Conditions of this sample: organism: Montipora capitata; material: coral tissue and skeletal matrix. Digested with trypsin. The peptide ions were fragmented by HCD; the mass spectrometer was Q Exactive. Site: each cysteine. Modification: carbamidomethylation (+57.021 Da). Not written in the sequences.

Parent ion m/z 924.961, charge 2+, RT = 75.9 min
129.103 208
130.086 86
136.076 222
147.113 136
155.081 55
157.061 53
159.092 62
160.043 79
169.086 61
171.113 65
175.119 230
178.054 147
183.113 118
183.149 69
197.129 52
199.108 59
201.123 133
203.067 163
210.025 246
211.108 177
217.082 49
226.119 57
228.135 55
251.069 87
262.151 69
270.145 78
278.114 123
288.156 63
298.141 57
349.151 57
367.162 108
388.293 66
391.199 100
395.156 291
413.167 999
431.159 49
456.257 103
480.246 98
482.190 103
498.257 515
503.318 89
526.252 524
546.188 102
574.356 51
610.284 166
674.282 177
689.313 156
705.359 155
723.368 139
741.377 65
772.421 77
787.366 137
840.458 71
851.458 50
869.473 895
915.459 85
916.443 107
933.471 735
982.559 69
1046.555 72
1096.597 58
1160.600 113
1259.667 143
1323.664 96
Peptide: [Gln->pyro-Glu]-QVSDIYNIPGM[Oxidation]EDKLK, firm
Modifications: cyclisation to pyroglutamate on the N-terminus and oxidation on M11
Calculated mass: 1847.8975 Da
Stretches of unproven order: Q1-V2, P9-E12, K14-L15
Matched peaks: 147.113 = y1 | 388.293 = y3 | 503.318 = y4 | 933.471 = y8 | 1046.555 = y9 | 1160.600 = y10 | 1323.664 = y11 | 211.108 = b2 | 298.141 = b3 | 413.167 = b4 | 526.252 = b5 | 689.313 = b6 | 916.443 = b8 | 129.103 = y1-H2O | 130.086 = y1-NH3 | 772.421 = y7-CH4SO | 869.473 = y8-CH4SO | 915.459 = y8-H2O | 982.559 = y9-CH4SO | 1096.597 = y10-CH4SO | 1259.667 = y11-CH4SO | 395.156 = b4-H2O | 183.113 = a2 | 270.145 = a3 | 498.257 = a5 | 155.081 = int(PG) | 203.067 = int(SD) | 228.135 = int(NI) | 278.114 = int(YN) | 391.199 = int(IYN) | 431.159 = int(PGM[Oxidation]E) | 546.188 = int(PGM[Oxidation]ED) | 674.282 = int(PGM[Oxidation]EDK) | 136.076 = imm Y